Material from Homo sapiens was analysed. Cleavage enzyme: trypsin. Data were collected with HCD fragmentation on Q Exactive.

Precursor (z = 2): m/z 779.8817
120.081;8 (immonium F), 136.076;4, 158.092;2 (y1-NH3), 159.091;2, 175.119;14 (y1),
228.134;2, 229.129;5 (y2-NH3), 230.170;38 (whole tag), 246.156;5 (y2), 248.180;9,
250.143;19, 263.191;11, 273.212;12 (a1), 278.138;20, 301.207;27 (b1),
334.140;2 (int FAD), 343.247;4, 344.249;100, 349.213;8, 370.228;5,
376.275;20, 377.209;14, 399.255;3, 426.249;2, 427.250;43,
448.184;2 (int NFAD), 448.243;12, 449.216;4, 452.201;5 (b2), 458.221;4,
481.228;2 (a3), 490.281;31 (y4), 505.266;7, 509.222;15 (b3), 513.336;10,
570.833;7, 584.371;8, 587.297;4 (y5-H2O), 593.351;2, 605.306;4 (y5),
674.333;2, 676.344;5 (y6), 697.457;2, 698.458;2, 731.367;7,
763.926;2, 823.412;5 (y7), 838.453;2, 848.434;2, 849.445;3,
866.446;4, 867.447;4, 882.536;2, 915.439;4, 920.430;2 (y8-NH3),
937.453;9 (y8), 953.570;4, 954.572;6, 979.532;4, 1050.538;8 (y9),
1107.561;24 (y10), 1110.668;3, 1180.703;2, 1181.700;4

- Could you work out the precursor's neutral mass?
  M = (m/z − 1.00728) × 2 = 1557.749 Da.

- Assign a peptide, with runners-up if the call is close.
  (+229.16)-AC(+47.98)GLNFADLMAR (prob. 90%)

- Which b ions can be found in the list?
  b1, b2 and b3.

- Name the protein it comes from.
  Synaptic vesicle membrane protein VAT-1 homolog (VAT1, Q99536), residues 85 to 96.

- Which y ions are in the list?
  y1, y2, y4, y5, y6, y7, y8, y9 and y10.